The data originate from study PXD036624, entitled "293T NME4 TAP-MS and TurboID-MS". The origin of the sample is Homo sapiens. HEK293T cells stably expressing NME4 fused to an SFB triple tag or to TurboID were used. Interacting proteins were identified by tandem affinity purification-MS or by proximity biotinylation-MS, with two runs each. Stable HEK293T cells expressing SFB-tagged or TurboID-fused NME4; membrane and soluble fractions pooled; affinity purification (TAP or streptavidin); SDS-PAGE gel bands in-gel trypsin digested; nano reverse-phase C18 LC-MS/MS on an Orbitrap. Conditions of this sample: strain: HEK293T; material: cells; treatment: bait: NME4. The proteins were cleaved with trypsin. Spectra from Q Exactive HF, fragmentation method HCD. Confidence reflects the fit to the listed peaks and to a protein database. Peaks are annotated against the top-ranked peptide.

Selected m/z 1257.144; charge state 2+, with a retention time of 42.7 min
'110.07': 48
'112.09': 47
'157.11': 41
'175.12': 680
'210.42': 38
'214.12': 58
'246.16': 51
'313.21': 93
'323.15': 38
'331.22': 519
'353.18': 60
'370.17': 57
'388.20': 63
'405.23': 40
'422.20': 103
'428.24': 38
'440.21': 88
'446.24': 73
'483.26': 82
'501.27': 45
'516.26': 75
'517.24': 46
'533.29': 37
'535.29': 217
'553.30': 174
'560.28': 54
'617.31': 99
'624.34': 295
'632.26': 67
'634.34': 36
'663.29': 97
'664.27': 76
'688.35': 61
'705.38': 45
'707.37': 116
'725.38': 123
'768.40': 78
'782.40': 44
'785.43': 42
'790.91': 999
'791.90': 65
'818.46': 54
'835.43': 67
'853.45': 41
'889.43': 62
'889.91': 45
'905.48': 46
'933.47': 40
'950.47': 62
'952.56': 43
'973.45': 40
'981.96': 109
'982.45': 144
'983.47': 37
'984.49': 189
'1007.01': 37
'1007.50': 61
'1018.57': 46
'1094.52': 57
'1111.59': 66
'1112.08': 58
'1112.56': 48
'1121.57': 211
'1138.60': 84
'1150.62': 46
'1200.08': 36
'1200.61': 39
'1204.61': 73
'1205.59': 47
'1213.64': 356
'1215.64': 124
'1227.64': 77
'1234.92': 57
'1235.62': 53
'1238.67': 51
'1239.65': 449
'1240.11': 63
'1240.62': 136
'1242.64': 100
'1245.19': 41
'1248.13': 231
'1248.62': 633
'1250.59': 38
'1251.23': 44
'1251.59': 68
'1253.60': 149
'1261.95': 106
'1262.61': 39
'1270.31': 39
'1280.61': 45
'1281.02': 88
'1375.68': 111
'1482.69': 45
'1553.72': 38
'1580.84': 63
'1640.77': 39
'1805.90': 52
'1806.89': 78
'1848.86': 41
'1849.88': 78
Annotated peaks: 175.12 y1; 331.22 y2; 446.24 y3; 785.43 y6; 1138.60 y10; 1580.84 y14; 790.91 y14++; 950.47 y17++; 1007.01 y18++; 214.12 b2; 501.27 b5; 933.47 b9; 1262.61 b12; 1375.68 b13; 157.11 y1-H2O; 313.21 y2-H2O; 428.24 y3-H2O; 768.40 y6-NH3; 1121.57 y10-NH3; 782.40 y14-NH3++; 370.17 b4-H2O; 483.26 b5-H2O; 1640.77 b16-NH3; 1248.13 precursor-H2O++; 1248.62 precursor-NH3++; 112.09 R-NH3 immonium
Suggested sequence: NVSSILGFDSNQLPANAPIEDRR - 90%
Mods: none; Chemical formula: C107H173N33O37; Calculated monoisotopic mass: 2512.2670 Da; Cleavages seen: 10 of 22; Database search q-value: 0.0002; Organism: Homo sapiens; Precursor neutral mass: 2512.273 Da